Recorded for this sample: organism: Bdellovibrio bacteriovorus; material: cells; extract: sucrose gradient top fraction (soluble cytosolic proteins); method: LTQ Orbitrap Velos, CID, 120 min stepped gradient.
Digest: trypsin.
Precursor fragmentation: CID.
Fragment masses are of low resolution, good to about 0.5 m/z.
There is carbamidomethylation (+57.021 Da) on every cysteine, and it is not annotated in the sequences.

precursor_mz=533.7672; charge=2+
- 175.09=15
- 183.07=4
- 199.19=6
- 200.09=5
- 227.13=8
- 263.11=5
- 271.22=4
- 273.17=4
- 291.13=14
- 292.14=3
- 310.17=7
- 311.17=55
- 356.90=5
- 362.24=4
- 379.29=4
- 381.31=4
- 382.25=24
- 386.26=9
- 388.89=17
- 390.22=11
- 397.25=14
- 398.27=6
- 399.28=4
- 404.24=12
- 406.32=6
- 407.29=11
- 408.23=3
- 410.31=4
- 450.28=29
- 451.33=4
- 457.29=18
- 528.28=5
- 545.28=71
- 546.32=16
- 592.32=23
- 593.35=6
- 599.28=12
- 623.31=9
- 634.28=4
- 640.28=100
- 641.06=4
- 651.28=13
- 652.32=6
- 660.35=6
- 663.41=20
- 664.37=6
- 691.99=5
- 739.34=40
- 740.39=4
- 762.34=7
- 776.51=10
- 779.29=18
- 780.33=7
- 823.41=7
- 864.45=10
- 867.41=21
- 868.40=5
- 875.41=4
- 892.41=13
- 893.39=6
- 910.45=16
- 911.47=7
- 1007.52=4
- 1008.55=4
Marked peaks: 175.09 is y1 +R | 545.28 is y4 +EQI | 273.17 is y4++ | 660.35 is y5 +D | 823.41 is y6 +Y | 910.45 is y7 +S | 407.29 is b3 +RSY | 651.28 is b5 +DE | 779.29 is b6 +Q | 892.41 is b7 +I | 271.22 is y2-NH3 | 528.28 is y4-NH3 | 227.13 is b2-NH3 | 390.22 is b3-NH3 | 634.28 is b5-NH3 | 762.34 is b6-NH3 | 875.41 is b7-NH3 | 379.29 is a3 | 623.31 is a5 | 864.45 is a7 | 408.23 is b3 13C | 546.32 is y4 13C | 652.32 is b5 13C | 780.33 is b6 13C | 911.47 is y7 13C
Candidates:
1. RSYDEQIR | secure, 99%
Modified residues: none
Chemical formula: C44H71N15O16
Calculated monoisotopic mass: 1065.5203 Da
Precursor error: -0.4 ppm
Matched intensity: 35%
Bonds covered: 7 of 7
Protein match: diguanylate cyclase (B9G79_11600, A0A1Z3N9L6)
Location: 211-218
Species: Bdellovibrio bacteriovorus
Residues whose order the peaks leave open: none